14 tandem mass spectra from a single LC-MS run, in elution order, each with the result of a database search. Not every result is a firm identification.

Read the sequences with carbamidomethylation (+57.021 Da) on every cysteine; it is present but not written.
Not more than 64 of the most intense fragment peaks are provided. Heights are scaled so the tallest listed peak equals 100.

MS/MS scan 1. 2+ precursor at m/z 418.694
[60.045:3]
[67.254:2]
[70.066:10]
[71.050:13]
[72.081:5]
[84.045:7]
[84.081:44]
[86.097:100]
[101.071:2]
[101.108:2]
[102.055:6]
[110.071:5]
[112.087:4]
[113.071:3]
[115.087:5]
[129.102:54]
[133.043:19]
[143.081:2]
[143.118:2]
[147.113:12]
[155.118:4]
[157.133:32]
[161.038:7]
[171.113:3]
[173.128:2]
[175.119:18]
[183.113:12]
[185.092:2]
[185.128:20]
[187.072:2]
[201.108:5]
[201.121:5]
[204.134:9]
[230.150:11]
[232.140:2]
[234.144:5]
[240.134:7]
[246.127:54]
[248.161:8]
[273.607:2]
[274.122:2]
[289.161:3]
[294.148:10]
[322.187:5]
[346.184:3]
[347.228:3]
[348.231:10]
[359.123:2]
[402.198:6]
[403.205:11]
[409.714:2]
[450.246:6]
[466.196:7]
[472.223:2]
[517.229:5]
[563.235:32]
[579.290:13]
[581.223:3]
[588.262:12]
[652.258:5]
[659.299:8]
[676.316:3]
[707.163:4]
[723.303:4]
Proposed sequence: LAADGDM[+15.9949]K (prob. 90%)
Matched intensity: 50%
Bond coverage: 6 of 7
Marked peaks: 147.113 y_1 | 294.148 y_2 | 466.196 y_4 | 581.223 y_5 | 652.258 y_6 | 723.303 y_7 | 185.128 b_2 | 129.102 y_1-H2O | 230.150 y_2-CH4SO | 402.198 y_4-CH4SO | 517.229 y_5-CH4SO | 588.262 y_6-CH4SO | 659.299 y_7-CH4SO | 157.133 a_2 | 84.081 immonium K-NH3 | 86.097 immonium L/I | 101.108 immonium K

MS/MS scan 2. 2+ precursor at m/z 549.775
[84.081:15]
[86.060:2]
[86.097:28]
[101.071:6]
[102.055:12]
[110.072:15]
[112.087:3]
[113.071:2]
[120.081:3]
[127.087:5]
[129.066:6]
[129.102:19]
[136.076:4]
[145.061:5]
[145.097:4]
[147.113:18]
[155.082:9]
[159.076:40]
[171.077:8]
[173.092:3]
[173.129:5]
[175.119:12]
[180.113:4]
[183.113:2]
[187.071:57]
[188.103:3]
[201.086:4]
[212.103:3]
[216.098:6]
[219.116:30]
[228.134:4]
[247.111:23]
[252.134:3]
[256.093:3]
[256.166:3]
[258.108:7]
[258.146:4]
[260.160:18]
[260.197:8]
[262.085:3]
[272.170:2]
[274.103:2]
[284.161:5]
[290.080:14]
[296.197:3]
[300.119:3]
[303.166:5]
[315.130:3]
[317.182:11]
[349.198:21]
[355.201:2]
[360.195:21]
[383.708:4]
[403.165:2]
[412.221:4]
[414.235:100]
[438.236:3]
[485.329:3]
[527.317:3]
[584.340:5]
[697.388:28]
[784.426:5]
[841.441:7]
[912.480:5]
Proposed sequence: GEAGSP[+15.9949]GIPGP[+15.9949]K (prob. 70%)
Marked peaks: 147.113 y_1 | 260.160 y_2 | 317.182 y_3 | 414.235 y_4 | 527.317 y_5 | 584.340 y_6 | 697.388 y_7 | 349.198 y_7(2+) | 784.426 y_8 | 841.441 y_9 | 912.480 y_10 | 187.071 b_2 | 258.108 b_3 | 315.130 b_4 | 129.102 y_1-H2O | 284.161 y_6-NH3(2+) | 383.708 y_8-H2O(2+) | 412.221 y_9-H2O(2+) | 159.076 a_2 | 101.071 int. AG-CO | 127.087 int. PG-CO | 129.066 int. AG | 145.061 int. GS | 155.082 int. PG | 171.077 int. P[+15.9949]G | 173.092 int. EA-CO | 201.086 int. EA | 216.098 int. AGS | 438.236 int. P[+15.9949]GIPG | 84.081 immonium K-NH3 | 86.097 immonium L/I | 102.055 immonium E

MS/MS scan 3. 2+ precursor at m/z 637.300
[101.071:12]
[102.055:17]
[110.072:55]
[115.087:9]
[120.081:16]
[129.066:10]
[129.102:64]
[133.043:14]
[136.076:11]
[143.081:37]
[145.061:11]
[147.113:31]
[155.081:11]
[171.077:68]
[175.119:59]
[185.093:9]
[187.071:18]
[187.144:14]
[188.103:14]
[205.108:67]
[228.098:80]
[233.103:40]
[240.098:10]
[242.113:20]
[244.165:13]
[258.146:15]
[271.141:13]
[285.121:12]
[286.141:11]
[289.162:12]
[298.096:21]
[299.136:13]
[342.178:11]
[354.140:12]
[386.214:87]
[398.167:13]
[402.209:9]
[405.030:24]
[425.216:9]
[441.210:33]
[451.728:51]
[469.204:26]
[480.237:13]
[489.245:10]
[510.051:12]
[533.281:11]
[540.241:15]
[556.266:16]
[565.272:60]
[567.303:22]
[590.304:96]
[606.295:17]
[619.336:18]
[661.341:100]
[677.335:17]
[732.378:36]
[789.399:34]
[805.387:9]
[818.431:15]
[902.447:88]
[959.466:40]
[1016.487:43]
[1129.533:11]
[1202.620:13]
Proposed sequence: GSP[+15.9949]GGP[+15.9949]GAAGFPGGR (prob. 75%)
Marked peaks: 175.119 y_1 | 289.162 y_3 | 386.214 y_4 | 533.281 y_5 | 590.304 y_6 | 661.341 y_7 | 732.378 y_8 | 789.399 y_9 | 902.447 y_10 | 451.728 y_10(2+) | 959.466 y_11 | 480.237 y_11(2+) | 1016.487 y_12 | 1129.533 y_13 | 565.272 y_13(2+) | 145.061 b_2 | 240.098 b_3-H2O | 354.140 b_5-H2O | 101.071 int. GA-CO | 115.087 int. AA-CO | 129.066 int. GA | 143.081 int. AA | 155.081 int. PG | 171.077 int. P[+15.9949]G | 228.098 int. P[+15.9949]GG | 242.113 int. P[+15.9949]GA | 285.121 int. GGP[+15.9949]G | 299.136 int. GP[+15.9949]GA | 398.167 int. P[+15.9949]GGP[+15.9949]G | 469.204 int. P[+15.9949]GGP[+15.9949]GA | 120.081 immonium F

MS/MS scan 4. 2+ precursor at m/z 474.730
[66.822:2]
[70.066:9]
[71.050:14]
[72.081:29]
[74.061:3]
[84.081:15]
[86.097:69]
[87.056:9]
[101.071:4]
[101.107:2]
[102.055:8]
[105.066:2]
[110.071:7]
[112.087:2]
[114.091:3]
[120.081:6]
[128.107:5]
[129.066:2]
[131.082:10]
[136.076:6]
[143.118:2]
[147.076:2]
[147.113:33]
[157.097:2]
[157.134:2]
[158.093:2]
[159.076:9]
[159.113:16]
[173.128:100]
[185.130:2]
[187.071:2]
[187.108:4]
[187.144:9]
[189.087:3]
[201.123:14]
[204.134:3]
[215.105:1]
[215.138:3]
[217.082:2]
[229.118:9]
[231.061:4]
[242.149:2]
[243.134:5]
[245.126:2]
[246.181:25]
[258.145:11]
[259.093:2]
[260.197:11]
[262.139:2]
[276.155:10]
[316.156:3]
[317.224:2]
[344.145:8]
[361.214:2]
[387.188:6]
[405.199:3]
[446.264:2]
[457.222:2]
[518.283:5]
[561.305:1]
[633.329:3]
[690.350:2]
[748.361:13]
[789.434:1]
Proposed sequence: SIDDLEEK (prob. 85%)
Matched intensity: 55%
Bond coverage: 5 of 7
Marked peaks: 147.113 y_1 | 276.155 y_2 | 405.199 y_3 | 518.283 y_4 | 201.123 b_2 | 258.145 y_2-H2O | 387.188 y_3-H2O | 173.128 a_2 | 215.138 int. LE-CO | 229.118 int. ID | 231.061 int. DD | 243.134 int. LE | 259.093 int. EE | 344.145 int. IDD | 84.081 immonium K-NH3 | 86.097 immonium L/I | 101.107 immonium K | 102.055 immonium E

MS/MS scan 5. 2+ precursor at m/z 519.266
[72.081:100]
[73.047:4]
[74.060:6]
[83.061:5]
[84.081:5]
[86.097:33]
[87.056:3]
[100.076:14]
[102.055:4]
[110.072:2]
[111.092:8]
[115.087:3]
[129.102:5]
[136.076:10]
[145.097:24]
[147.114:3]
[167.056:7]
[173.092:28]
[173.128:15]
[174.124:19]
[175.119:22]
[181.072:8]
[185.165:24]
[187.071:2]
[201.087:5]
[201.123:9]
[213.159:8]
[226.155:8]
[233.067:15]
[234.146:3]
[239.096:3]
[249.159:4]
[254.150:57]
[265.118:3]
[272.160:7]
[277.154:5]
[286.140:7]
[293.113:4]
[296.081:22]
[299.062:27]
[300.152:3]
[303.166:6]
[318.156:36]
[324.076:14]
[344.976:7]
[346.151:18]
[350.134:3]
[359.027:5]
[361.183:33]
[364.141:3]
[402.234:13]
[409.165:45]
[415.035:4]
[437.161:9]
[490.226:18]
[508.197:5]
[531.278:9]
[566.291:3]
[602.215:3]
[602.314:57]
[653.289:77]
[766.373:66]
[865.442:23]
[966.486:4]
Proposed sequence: ATVLYQ[+0.9840]GER (prob. 99%)
Matched intensity: 59%
Bond coverage: 7 of 8
Marked peaks: 175.119 y_1 | 361.183 y_3 | 490.226 y_4 | 653.289 y_5 | 766.373 y_6 | 865.442 y_7 | 966.486 y_8 | 173.092 b_2 | 272.160 b_3 | 254.150 b_3-H2O | 145.097 a_2 | 173.128 int. TV-CO | 185.165 int. VL-CO | 187.071 int. Q[+0.9840]G | 201.123 int. TV | 213.159 int. VL | 249.159 int. LY-CO | 265.118 int. YQ[+0.9840]-CO | 277.154 int. LY | 293.113 int. YQ[+0.9840] | 350.134 int. YQ[+0.9840]G | 72.081 immonium V | 74.060 immonium T | 86.097 immonium L/I | 102.055 immonium E | 136.076 immonium Y

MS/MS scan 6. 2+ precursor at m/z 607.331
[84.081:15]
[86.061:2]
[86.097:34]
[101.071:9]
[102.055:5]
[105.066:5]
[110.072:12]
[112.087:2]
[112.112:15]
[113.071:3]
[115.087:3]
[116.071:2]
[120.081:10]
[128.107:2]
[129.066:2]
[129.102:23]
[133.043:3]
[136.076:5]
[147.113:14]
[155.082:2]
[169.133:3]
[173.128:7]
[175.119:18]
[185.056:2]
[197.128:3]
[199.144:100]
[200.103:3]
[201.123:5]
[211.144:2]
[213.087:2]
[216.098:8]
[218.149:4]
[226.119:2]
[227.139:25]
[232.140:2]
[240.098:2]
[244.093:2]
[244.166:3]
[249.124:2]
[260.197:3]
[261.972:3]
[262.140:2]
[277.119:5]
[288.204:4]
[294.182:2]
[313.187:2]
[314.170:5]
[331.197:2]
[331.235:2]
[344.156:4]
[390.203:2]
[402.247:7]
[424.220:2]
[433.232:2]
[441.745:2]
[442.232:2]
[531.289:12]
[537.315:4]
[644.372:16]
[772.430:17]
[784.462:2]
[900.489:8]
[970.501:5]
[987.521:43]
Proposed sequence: [+26.0157]-SLSQQIENIR (prob. 75%)
Marked peaks: 175.119 y_1 | 288.204 y_2 | 402.247 y_3 | 531.289 y_4 | 644.372 y_5 | 772.430 y_6 | 900.489 y_7 | 987.521 y_8 | 227.139 b_2 | 314.170 b_3 | 442.232 b_4 | 441.745 y_7-H2O(2+) | 970.501 y_8-NH3 | 424.220 b_4-H2O | 86.061 a_1 | 199.144 a_2 | 173.128 int. LS-CO | 201.123 int. LS | 216.098 int. SQ | 244.093 int. EN | 344.156 int. SQQ | 86.097 immonium L/I | 101.071 immonium Q | 102.055 immonium E | 112.087 immonium R-NH3

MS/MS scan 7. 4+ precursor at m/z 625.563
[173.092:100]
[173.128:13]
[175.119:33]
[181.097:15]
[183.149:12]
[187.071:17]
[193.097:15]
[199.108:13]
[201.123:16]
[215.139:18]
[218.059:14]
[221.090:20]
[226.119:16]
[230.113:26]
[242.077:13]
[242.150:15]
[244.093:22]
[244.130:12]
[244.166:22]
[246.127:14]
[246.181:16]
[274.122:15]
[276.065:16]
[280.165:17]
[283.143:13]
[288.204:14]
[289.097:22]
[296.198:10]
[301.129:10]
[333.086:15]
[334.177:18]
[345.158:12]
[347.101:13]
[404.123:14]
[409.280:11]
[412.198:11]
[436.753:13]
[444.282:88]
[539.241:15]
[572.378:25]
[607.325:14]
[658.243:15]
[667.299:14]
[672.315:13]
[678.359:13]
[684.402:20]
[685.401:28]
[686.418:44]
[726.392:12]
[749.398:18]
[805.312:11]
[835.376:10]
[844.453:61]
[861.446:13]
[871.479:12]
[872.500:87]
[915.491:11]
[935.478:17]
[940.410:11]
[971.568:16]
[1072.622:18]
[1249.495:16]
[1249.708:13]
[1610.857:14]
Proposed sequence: TAADCGALQHCLQTVWNKPTVK via the M+1 peak (prob. 90%)
Matched intensity: 43%
Bond coverage: 10 of 21
Marked peaks: 246.181 y_2 | 444.282 y_4 | 572.378 y_5 | 686.418 y_6 | 872.500 y_7 | 436.753 y_7(2+) | 971.568 y_8 | 1072.622 y_9 | 1610.857 y_13 | 173.092 b_2 | 244.130 b_3 | 861.446 y_14-NH3(2+) | 226.119 b_3-H2O | 242.150 int. GAL | 289.097 int. CGA | 333.086 int. DCG | 347.101 int. ADC | 404.123 int. ADCG | 539.241 int. LQHC

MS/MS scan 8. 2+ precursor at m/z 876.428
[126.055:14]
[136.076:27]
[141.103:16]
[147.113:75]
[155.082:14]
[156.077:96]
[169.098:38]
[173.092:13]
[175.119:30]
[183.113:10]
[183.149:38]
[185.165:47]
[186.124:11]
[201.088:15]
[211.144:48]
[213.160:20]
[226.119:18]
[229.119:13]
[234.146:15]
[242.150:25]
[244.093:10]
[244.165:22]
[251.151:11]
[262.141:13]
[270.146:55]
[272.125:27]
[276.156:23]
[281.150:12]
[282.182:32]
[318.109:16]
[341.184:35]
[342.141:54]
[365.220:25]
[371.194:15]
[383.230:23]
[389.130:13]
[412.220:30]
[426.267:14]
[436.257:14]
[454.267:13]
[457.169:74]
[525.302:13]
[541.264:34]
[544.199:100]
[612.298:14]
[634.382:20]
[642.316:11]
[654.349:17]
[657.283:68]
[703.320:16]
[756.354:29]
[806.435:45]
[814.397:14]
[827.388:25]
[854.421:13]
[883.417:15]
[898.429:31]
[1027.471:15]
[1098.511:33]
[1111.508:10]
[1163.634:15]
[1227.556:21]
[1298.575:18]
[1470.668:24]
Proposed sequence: LPATAAEAEAAVISN[+0.9840]GEH (prob. 99%)
Matched intensity: 71%
Bond coverage: 15 of 17
Marked peaks: 156.077 y_1 | 342.141 y_3 | 457.169 y_4 | 544.199 y_5 | 657.283 y_6 | 756.354 y_7 | 827.388 y_8 | 898.429 y_9 | 1027.471 y_10 | 1098.511 y_11 | 1227.556 y_12 | 1298.575 y_13 | 1470.668 y_15 | 211.144 b_2 | 282.182 b_3 | 383.230 b_4 | 454.267 b_5 | 525.302 b_6 | 654.349 b_7 | 854.421 b_9 | 365.220 b_4-H2O | 436.257 b_5-H2O | 183.149 a_2 | 141.103 int. PA-CO | 155.082 int. AT-H2O | 169.098 int. PA | 173.092 int. AT | 185.165 int. VI-CO | 201.088 int. AE | 213.160 int. VI | 242.150 int. AAV | 270.146 int. PAT | 272.125 int. AAE | 341.184 int. PATA | 371.194 int. EAAV | 389.130 int. SN[+0.9840]GE | 412.220 int. PATAA | 541.264 int. PATAAE

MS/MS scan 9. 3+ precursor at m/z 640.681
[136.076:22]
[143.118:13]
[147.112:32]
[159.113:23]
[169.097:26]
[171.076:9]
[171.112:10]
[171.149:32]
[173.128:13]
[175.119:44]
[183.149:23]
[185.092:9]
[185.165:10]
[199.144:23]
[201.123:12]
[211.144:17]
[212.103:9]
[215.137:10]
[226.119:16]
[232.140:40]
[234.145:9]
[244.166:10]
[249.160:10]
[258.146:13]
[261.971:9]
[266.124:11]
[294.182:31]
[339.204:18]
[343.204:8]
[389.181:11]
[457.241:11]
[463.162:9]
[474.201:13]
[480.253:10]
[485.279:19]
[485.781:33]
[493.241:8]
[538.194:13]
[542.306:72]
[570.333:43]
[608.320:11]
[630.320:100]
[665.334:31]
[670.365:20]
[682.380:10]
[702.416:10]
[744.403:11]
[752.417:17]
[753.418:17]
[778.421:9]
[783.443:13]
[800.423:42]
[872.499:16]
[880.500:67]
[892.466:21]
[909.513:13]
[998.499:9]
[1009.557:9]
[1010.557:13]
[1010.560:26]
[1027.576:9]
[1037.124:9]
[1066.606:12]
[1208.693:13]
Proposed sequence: HQTLQGLNFPLQPAAQR via the M+1 peak (prob. 99%)
Matched intensity: 31%
Bond coverage: 11 of 16
Marked peaks: 175.119 y_1 | 542.306 y_5 | 670.365 y_6 | 783.443 y_7 | 880.500 y_8 | 1027.576 y_9 | 266.124 b_2 | 480.253 b_4 | 608.320 b_5 | 665.334 b_6 | 778.421 b_7 | 892.466 b_8 | 1010.557 y_9-NH3 | 800.423 b_15-NH3(2+) | 339.204 int. PLQ

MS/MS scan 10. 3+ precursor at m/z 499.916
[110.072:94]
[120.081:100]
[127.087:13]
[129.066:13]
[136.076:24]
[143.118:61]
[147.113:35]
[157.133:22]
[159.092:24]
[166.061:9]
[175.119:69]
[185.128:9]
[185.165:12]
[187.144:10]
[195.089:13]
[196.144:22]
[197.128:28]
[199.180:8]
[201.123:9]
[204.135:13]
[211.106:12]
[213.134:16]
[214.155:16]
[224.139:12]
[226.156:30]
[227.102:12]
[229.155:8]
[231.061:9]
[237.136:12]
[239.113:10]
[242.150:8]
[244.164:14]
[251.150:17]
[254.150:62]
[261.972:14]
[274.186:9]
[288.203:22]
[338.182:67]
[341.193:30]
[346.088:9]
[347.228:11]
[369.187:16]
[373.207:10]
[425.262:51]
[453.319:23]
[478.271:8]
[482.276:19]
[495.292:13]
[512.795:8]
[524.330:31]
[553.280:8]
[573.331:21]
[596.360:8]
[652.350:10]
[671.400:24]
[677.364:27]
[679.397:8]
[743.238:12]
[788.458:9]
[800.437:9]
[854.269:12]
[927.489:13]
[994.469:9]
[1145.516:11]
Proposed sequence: [+26.0157]-VQVDDDEFVHLR (prob. 90%)
Matched intensity: 39%
Bond coverage: 8 of 11
Marked peaks: 175.119 y_1 | 288.203 y_2 | 425.262 y_3 | 213.134 y_3(2+) | 524.330 y_4 | 671.400 y_5 | 800.437 y_6 | 1145.516 y_9 | 254.150 b_2 | 226.156 a_2 | 346.088 int. DDD | 110.072 immonium H | 120.081 immonium F

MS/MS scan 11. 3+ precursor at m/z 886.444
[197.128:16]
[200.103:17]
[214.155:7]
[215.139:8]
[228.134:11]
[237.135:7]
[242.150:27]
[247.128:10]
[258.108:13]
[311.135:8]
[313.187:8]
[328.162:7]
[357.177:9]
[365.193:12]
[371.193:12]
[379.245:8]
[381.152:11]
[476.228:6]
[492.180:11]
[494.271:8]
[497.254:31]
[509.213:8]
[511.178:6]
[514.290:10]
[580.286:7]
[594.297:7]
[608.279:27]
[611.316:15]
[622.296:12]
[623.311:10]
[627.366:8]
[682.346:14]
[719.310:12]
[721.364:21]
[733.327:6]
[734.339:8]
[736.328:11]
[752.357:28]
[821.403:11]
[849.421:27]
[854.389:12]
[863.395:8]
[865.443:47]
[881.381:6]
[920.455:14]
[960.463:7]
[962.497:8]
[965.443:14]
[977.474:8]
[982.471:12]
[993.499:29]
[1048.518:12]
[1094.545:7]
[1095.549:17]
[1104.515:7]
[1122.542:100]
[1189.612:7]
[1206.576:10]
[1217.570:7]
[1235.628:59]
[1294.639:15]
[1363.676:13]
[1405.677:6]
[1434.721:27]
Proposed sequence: KLHDEEIQELQAQIQDQHVQID (prob. 99%)
Matched intensity: 67%
Bond coverage: 13 of 21
Marked peaks: 247.128 y_2 | 611.316 y_5 | 1095.549 y_9 | 1294.639 y_11 | 379.245 b_3 | 494.271 b_4 | 623.311 b_5 | 752.357 b_6 | 865.443 b_7 | 993.499 b_8 | 497.254 b_8(2+) | 1122.542 b_9 | 1235.628 b_10 | 1363.676 b_11 | 682.346 b_11(2+) | 1434.721 b_12 | 357.177 y_3-H2O | 721.364 y_6-H2O | 1206.576 y_10-NH3 | 1405.677 y_12-NH3 | 734.339 b_6-H2O | 1094.545 a_9 | 200.103 int. QA | 214.155 int. IQ-CO | 228.134 int. VQ | 237.135 int. HV | 242.150 int. IQ | 258.108 int. QE | 313.187 int. LQA | 328.162 int. QAQ | 365.193 int. QHV | 371.193 int. EIQ | 381.152 int. DQH | 509.213 int. QDQH | 511.178 int. HDEE

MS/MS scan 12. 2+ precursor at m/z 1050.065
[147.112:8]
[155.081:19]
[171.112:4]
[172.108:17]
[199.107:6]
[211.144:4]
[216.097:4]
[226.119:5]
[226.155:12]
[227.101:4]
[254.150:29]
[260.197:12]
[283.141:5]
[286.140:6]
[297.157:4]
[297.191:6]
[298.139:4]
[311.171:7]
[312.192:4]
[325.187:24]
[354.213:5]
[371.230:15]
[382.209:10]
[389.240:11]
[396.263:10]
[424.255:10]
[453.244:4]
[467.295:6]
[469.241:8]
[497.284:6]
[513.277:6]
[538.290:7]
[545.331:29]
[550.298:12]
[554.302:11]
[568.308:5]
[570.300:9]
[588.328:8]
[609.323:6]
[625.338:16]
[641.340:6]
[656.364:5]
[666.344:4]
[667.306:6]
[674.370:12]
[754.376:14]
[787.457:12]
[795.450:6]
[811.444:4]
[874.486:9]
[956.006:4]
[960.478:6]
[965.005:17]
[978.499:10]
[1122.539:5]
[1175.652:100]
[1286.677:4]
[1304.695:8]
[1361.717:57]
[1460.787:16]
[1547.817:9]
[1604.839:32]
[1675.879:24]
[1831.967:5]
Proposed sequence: GLPGVAGSVGEP[+15.9949]GPLGIAGPPGAR (prob. 45%); or GLPGVAGSVGEPGPLGIAGPP[+15.9949]GAR (prob. 25%)
Marked peaks, taking the likeliest candidate: 497.284 y_5 | 554.302 y_6 | 625.338 y_7 | 1175.652 y_13 | 588.328 y_13(2+) | 1460.787 y_16 | 1547.817 y_17 | 1604.839 y_18 | 1675.879 y_19 | 1831.967 y_21 | 965.005 y_22(2+) | 171.112 b_2 | 325.187 b_4 | 424.255 b_5 | 1304.695 b_15 | 1361.717 b_16 | 956.006 y_22-H2O(2+) | 1286.677 b_15-H2O | 297.191 a_4 | 396.263 a_5 | 155.081 int. PG | 211.144 int. LP | 216.097 int. AGS | 226.119 int. AGP | 254.150 int. PGV | 286.140 int. VGE | 382.209 int. PGVAG | 469.241 int. PGVAGS

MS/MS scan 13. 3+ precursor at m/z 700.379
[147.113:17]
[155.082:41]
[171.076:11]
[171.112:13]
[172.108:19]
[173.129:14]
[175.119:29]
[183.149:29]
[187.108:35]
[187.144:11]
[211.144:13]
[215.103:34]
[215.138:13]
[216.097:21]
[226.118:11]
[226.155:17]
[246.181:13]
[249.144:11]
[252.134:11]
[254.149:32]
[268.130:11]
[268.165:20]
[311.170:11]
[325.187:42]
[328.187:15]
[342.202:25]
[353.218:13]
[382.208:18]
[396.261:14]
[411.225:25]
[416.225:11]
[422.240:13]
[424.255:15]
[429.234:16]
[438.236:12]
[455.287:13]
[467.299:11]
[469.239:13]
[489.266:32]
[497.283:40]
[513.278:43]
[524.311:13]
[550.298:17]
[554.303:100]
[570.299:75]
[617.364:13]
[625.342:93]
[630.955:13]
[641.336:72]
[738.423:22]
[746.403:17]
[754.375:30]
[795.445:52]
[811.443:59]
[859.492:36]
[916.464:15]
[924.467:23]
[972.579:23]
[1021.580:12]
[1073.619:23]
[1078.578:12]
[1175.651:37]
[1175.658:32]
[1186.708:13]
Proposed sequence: GLPGVAGSVGEPGPLGIAGPP[+15.9949]GAR (prob. 60%); or GLPGVAGSVGEP[+15.9949]GPLGIAGPPGAR (prob. 5%); or GLPGVAGSVGEPGP[+15.9949]LGIAGPPGAR (prob. 5%)
Marked peaks, taking the likeliest candidate: 175.119 y_1 | 416.225 y_4 | 513.278 y_5 | 570.299 y_6 | 641.336 y_7 | 811.443 y_9 | 1021.580 y_11 | 1175.651 y_13 | 171.112 b_2 | 268.165 b_3 | 325.187 b_4 | 424.255 b_5 | 396.261 a_5 | 216.097 int. AGS | 226.118 int. AGP | 252.134 int. PGP | 254.149 int. PGV | 268.130 int. GPP[+15.9949] | 382.208 int. PGVAG | 422.240 int. PGPLG | 469.239 int. PGVAGS

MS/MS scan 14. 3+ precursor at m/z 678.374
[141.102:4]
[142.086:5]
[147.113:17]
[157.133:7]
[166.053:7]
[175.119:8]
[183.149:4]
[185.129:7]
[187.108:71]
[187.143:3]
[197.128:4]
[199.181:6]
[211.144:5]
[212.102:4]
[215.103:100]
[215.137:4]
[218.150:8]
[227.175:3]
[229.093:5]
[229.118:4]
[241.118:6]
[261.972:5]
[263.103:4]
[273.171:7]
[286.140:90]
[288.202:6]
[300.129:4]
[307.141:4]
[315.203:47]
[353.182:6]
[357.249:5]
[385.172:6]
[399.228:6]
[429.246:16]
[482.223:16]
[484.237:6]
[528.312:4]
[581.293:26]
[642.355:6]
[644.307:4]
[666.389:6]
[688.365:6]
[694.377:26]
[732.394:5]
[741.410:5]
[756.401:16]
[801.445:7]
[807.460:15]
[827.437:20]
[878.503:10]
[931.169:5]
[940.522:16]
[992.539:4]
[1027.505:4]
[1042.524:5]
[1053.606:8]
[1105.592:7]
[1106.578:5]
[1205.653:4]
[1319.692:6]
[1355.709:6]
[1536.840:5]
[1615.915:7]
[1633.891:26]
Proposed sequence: DVALPPGTEVILANNVNPAK via the M+1 peak (prob. 99%)
Matched intensity: 73%
Bond coverage: 14 of 19
Marked peaks: 147.113 y_1 | 218.150 y_2 | 315.203 y_3 | 429.246 y_4 | 528.312 y_5 | 642.355 y_6 | 756.401 y_7 | 827.437 y_8 | 940.522 y_9 | 1053.606 y_10 | 1536.840 y_15 | 1633.891 y_16 | 215.103 b_2 | 286.140 b_3 | 399.228 b_4 | 187.108 a_2 | 157.133 int. AL-CO | 183.149 int. LP-CO | 185.129 int. AL | 199.181 int. IL-CO | 211.144 int. LP | 212.102 int. NP | 227.175 int. IL | 229.093 int. NN | 229.118 int. EV | 300.129 int. ANN | 353.182 int. PPGT | 385.172 int. PGTE | 482.223 int. PPGTE | 484.237 int. PGTEV | 581.293 int. PPGTEV

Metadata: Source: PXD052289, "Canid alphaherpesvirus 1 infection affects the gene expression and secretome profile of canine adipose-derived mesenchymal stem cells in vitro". Species sampled: Canis lupus familiaris. The study asks how infection with canid alphaherpesvirus 1 changes canine adipose-derived mesenchymal stem cells. Cells from six donor dogs were left uninfected or infected, and the proteins they secreted into serum-free medium over 48 hours were profiled by label-free LC-MS/MS. Conditioned DMEM low glucose collected 48 h after infection (MOI 0.5) or mock; DTT/iodoacetamide, TCA/deoxycholate precipitation, trypsin digestion; EASY-nLC 1200 2 h gradient, Q Exactive Plus DDA top12; spectral counting. Sample conditions: material: secretome (conditioned medium) of adipose-derived mesenchymal stem cells; medium: DMEM low glucose. Proteolysis was carried out with trypsin. Instrument of acquisition: Q Exactive Plus.